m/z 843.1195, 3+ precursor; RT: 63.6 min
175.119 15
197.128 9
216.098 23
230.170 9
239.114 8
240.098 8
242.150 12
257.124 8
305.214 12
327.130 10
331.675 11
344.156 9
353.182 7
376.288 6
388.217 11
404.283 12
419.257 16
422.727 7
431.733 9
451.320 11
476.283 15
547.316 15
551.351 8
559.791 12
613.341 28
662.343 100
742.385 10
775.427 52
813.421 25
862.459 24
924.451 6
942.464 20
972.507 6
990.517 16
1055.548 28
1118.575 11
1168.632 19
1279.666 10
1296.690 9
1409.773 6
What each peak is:
  175.119 y1
  476.283 y4
  613.341 y5
  742.385 y6
  813.421 y7
  942.464 y8
  1055.548 y9
  1168.632 y10
  1296.690 y11
  1409.773 y12
  419.257 b1
  547.316 b2
  662.343 b3
  775.427 b4
  862.459 b5
  990.517 b6
  1118.575 b7
  924.451 y8-H2O
  1279.666 y11-NH3
  972.507 b6-H2O
  216.098 int. SQ
  242.150 int. QL
  257.124 int. QQ
  344.156 int. SQQ
  305.214 tag ion
Leading candidate: (tmtpro)-NQDLSQQLQLLEAEHSTLR
Reliability: firm, 99%
PTMs: a TMTpro tag on the N-terminus | Elemental formula: C101[13C]7H180N30[15N]2O37 | Calculated mass: 2526.3363 Da | Mass error: +0.2 ppm | Cleavages seen: 16 of 18 | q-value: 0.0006 | Taxon: Rattus norvegicus

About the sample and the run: Taxon: Rattus norvegicus. Sample conditions: material: whole brain. The digestion used trypsin. Spectra were recorded on Orbitrap Fusion using HCD fragmentation.